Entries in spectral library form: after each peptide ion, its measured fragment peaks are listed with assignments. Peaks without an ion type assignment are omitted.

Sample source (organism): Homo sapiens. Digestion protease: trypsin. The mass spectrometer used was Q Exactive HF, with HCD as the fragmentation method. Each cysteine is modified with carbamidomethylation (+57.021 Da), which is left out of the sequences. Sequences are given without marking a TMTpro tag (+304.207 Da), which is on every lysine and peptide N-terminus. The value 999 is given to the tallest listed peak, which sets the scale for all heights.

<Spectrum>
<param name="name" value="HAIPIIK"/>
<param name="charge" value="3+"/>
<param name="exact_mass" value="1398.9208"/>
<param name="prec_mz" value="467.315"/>
<productMz>513.311 183.149 564.405 442.274 451.320 221.641 211.144 626.395 305.215 414.279 677.489 257.159 598.400 485.316 774.541 313.702 110.072</productMz>
<rel>999 955 908 858 838 432 411 319 247 169 150 146 121 109 105 40 38</rel>
<assignment>"b2" "internal IP-CO" "y2" "b1" "y1" "b1^2" "internal IP" "b3" "cleaved tag" "a1" "y3" "b2^2" "a3" "a2" "y4" "b3^2" "immonium H"</assignment>
</Spectrum>
P(correct): 0.99

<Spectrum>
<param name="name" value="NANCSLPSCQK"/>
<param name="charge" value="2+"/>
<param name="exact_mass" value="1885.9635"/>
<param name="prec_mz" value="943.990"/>
<productMz>923.495 964.486 851.401 419.258 451.320 936.490 764.368 305.215 604.338 739.409 946.474 490.295 833.389 579.378 823.406 736.371 1036.582 826.443 935.477 1123.614 391.262 906.475 834.382 462.300 473.181</productMz>
<rel>999 373 360 246 239 191 159 140 134 133 125 119 97 88 84 80 78 68 64 55 54 48 46 43 41</rel>
<assignment>"y5" "b6" "b5" "b1" "y1" "a6" "b4" "cleaved tag" "b3" "y3" "b6-H2O" "b2" "b5-H2O" "y2" "a5" "a4" "y6" "y4" "precursor-NH3^2" "y7" "a1" "y5-NH3" "b5-NH3" "a2" "internal PSCQ"</assignment>
</Spectrum>
P(correct): 0.99

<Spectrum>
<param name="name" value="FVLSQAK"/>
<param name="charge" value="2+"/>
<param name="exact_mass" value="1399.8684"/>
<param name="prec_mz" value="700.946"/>
<productMz>451.320 452.284 305.214 551.352 522.357 664.437 737.448 850.534 751.470 424.288 949.600 879.523 650.414 861.515 950.571</productMz>
<rel>999 973 895 644 553 516 506 355 250 242 196 190 154 110 103</rel>
<assignment>"y1" "b1" "cleaved tag" "b2" "y2" "b3" "y4" "y5" "b4" "a1" "y6" "b5" "y3" "b5-H2O" "b6"</assignment>
</Spectrum>
P(correct): 0.90

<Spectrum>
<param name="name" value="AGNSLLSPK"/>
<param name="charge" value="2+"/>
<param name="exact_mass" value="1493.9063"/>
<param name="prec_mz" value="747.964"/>
<productMz>548.374 860.518 635.406 947.550 451.320 376.252 634.349 305.215 547.317 739.453 929.539 433.274 348.257 729.424 1119.671 919.556 738.956 832.526 606.353 930.529 617.398</productMz>
<rel>999 414 405 346 281 239 230 180 126 92 86 74 73 59 55 55 50 46 46 43 37</rel>
<assignment>"y2" "b6" "y3" "b7" "y1" "b1" "b4" "cleaved tag" "b3" "precursor-NH3^2" "b7-H2O" "b2" "a1" "b5-H2O" "y8" "a7" "precursor-H2O^2" "a6" "a4" "b7-NH3" "y3-H2O"</assignment>
</Spectrum>
P(correct): 0.99

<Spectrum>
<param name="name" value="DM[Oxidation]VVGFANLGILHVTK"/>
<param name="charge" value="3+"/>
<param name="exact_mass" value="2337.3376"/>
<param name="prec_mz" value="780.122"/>
<productMz>552.368 110.072 651.437 788.497 120.081 451.322 822.436 765.415 901.580 394.751 420.242 666.345 305.215 237.135 701.416 1071.688 251.151 602.346 758.436 209.140 969.503 1324.687 1040.549 1154.585 976.543 758.787 223.155</productMz>
<rel>999 665 618 432 376 360 308 249 235 216 183 176 163 151 151 149 135 133 127 127 116 109 109 89 87 84 80</rel>
<assignment>"y2" "immonium H" "y3" "y4" "immonium F" "y1" "b5" "b4" "y5" "y4^2" "b1" "b3" "cleaved tag" "internal HV" "b4-CH4SO" "y7" "internal LH" "b3-CH4SO" "b5-CH4SO" "internal HV-CO" "b6" "b10" "b7" "b8" "b7-CH4SO" "precursor-CH4SO^3" "internal LH-CO"</assignment>
</Spectrum>
P(correct): 0.99

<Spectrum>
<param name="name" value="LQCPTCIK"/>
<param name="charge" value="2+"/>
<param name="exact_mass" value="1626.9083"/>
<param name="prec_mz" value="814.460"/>
<productMz>922.536 451.320 418.299 546.358 706.388 390.304 305.215 678.393 724.436 1082.566 564.405 1064.521 1177.605 1193.603 1210.625 904.488 825.485 1036.526 518.362 359.138</productMz>
<rel>999 931 931 657 597 481 467 397 360 310 282 234 198 164 157 138 117 115 103 74</rel>
<assignment>"y5" "y1" "b1" "b2" "b3" "a1" "cleaved tag" "a3" "y3" "y6" "y2" "b6" "b7" "y7-NH3" "y7" "b5" "y4" "a6" "a2" "internal CPT"</assignment>
</Spectrum>
P(correct): 0.99